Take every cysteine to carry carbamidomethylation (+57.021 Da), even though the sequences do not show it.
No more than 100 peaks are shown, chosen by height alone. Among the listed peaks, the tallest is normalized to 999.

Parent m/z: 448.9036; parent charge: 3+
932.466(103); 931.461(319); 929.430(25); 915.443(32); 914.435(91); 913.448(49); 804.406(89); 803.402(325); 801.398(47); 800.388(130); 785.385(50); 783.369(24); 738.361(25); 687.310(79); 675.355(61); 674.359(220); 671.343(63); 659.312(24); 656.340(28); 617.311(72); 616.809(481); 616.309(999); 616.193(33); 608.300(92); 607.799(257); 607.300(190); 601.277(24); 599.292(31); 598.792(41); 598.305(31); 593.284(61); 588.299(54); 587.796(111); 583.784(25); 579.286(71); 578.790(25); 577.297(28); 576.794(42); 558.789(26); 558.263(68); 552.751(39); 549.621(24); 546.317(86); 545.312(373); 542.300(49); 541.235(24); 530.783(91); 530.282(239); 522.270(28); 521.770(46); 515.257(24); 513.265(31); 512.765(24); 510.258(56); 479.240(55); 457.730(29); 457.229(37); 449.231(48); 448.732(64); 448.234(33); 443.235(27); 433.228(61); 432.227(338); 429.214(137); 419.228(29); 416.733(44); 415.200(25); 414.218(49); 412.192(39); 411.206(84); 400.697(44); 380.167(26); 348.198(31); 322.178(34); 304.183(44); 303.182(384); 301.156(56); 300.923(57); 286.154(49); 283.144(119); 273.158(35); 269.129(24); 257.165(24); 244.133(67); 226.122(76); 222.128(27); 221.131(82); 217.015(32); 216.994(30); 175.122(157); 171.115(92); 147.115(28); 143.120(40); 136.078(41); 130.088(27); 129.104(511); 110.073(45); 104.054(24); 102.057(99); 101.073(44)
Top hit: IGDKQEELEQR
Estimated probability: 0.99
Other candidates: none close
Molecular formula: C55H93N17O22
Monoisotopic mass: 1343.6681 Da
Bond coverage: 10 of 10
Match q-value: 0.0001
Precursor neutral mass: 1343.689 Da
Order not shown by the fragments: none
Peak assignments: 101.073 Q immonium | 102.057 E immonium | 143.120 a2 | 171.115 b2 | 175.122 y1 | 244.133 internal-DK | 257.165 internal-KQ | 273.158 y4^2 | 286.154 y2-NH3 | 301.156 internal-GDK | 303.182 y2 | 304.183 y2 13C | 400.697 b7^2 | 411.206 y10^3 | 414.218 y3-H2O | 415.200 y3-NH3 | 429.214 internal-GDKQ | 432.227 y3 | 433.228 y3 13C | 457.229 y7-H2O^2 | 457.730 y7-H2O^2 13C | 512.765 b9-H2O^2 | 515.257 internal-KQEE | 521.770 y8-NH3^2 | 522.270 y8-NH3^2 13C | 530.282 y8^2 | 530.783 y8^2 13C | 542.300 b5 | 545.312 y4 | 546.317 y4 13C | 576.794 b10-H2O^2 | 577.297 b10-H2O^2 13C | 578.790 y9-H2O^2 | 579.286 y9-NH3^2 | 587.796 y9^2 | 588.299 y9^2 13C | 607.300 y10-H2O^2 | 607.799 y10-NH3^2 | 608.300 y10-NH3^2 13C | 616.309 y10^2 | 616.809 y10^2 13C | 617.311 y10^2 13C2 | 656.340 y5-H2O | 671.343 b6 | 674.359 y5 | 783.369 b7-NH3 | 785.385 y6-H2O | 800.388 b7 | 801.398 b7 13C | 803.402 y6 | 804.406 y6 13C | 913.448 y7-H2O | 914.435 y7-NH3 | 915.443 y7-NH3 13C | 931.461 y7 | 932.466 y7 13C

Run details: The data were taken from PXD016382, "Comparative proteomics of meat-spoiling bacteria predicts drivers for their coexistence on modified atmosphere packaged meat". Digested with trypsin. Instrument: Q Exactive HF-X (fragmentation by HCD).